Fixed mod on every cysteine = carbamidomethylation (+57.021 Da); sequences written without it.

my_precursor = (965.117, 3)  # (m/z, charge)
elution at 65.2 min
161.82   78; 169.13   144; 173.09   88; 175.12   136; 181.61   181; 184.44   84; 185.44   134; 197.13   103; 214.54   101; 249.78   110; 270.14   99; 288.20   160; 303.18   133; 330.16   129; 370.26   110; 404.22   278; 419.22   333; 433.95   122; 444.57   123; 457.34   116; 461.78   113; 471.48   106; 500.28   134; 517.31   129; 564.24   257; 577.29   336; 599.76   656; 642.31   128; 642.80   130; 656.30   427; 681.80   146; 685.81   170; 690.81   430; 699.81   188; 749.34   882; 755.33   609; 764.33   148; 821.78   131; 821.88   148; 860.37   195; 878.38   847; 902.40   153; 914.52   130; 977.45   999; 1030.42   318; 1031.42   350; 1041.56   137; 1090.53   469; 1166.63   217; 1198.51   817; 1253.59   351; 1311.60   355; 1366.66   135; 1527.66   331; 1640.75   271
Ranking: not identified

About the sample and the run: Digest: trypsin. The measurements used Orbitrap Fusion Lumos as the mass spectrometer and HCD for fragmentation.